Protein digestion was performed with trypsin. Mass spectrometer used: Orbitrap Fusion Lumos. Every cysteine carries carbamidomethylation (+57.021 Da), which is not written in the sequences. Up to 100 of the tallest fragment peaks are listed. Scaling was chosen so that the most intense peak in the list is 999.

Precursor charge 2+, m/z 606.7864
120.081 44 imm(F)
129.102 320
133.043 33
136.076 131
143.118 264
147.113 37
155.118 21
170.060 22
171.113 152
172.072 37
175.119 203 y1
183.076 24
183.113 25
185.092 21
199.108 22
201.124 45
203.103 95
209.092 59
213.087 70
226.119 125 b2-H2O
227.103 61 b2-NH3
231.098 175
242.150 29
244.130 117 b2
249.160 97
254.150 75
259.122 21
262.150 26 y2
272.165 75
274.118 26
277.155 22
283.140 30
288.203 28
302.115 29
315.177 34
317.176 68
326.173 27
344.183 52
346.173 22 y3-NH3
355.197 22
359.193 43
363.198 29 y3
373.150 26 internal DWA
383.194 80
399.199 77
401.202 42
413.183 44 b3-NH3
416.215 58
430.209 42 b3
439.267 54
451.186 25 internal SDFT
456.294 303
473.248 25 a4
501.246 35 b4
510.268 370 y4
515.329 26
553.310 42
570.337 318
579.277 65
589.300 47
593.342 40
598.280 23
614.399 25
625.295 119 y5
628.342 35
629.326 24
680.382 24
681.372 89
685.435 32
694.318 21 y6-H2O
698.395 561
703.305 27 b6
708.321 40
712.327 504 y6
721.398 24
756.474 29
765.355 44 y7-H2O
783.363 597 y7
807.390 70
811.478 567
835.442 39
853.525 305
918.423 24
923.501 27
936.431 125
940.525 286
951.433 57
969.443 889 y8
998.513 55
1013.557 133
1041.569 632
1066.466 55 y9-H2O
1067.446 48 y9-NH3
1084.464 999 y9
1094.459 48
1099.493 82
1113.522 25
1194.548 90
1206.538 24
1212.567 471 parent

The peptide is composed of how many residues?
Residue count: 10.

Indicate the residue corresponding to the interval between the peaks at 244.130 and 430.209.
The gap amounts to 186.079; the matching residue is tryptophan (W) at residue mass 186.079.

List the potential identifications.
KDWASDFTSR (0.99)
Probable co-eluting peptide: AVTELQNPALR, 2+, precursor 606.34. Ions: 171.113 = b2, 288.203 = y2, 401.202 = b4, 456.294 = y4, 570.337 = y5, 698.395 = y6, 811.478 = y7, 940.525 = y8, 1041.569 = y9